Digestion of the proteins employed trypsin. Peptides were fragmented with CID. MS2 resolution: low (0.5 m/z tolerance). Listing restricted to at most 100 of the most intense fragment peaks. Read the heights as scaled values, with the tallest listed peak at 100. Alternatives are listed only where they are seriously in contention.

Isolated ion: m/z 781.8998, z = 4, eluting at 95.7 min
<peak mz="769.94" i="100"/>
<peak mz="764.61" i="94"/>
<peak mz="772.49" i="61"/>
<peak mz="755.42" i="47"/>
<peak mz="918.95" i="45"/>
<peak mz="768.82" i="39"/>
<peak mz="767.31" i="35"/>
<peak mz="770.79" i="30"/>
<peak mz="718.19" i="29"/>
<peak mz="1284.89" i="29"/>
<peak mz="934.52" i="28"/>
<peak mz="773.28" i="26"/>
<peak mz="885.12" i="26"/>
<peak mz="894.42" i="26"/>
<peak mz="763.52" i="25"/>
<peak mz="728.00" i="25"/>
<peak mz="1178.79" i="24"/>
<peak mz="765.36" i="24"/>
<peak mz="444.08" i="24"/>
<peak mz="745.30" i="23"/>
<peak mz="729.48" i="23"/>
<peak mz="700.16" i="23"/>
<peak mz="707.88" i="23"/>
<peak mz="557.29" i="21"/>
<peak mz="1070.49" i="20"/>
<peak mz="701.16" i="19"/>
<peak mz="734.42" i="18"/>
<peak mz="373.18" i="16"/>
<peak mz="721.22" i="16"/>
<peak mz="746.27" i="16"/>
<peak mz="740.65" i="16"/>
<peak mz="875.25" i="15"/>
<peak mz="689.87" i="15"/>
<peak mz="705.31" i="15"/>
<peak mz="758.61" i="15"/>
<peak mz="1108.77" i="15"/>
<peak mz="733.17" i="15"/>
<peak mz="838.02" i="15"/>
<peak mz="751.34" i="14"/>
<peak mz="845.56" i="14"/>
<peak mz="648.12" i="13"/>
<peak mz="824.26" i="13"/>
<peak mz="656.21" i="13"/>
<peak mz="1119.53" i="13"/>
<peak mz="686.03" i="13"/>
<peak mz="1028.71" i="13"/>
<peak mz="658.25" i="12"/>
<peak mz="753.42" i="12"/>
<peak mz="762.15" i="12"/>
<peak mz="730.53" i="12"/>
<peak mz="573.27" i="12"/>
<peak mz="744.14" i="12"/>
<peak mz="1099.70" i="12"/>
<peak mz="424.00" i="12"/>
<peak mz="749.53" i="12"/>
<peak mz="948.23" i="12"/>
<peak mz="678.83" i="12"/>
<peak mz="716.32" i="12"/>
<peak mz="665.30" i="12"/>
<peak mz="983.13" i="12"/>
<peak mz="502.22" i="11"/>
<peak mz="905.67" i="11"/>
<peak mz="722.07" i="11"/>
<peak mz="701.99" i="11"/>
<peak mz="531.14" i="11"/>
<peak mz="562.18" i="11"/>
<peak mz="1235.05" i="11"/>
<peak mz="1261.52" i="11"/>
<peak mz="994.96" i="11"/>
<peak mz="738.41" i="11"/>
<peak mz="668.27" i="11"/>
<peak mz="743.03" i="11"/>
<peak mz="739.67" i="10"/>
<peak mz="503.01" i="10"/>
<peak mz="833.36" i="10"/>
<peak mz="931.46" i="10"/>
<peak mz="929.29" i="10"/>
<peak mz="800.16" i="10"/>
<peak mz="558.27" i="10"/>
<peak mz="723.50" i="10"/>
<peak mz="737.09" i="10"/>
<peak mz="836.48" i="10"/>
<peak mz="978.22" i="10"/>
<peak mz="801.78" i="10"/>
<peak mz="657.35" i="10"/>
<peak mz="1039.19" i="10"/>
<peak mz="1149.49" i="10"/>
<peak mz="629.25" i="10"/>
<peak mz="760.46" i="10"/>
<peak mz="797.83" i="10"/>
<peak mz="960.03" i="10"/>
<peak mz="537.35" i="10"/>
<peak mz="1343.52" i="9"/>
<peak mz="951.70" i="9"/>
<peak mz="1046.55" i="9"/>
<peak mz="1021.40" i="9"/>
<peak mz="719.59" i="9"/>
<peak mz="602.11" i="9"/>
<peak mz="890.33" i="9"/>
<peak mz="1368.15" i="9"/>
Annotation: [(373.18, "y3 +PTR"), (444.08, "y4 +A"), (557.29, "y5 +L"), (656.21, "y6 +V"), (845.56, "y15 2+"), (668.27, "b6"), (885.12, "b16 2+"), (934.52, "b17 2+ +V"), (1178.79, "b21 2+"), (1235.05, "b22 2+ +L"), (1284.89, "b23 2+ +V"), (558.27, "y5 isotope")]
Possible identities: {"TATFC[Carbamidomethyl]SGILQQLDYGLVEC[Carbamidomethyl]QALVLAPTR": "strong, 90%"}
Modified residues: carbamidomethylation on C5 and carbamidomethylation on C19
Bond coverage: 9 of 27
Precursor neutral mass: 3123.570 Da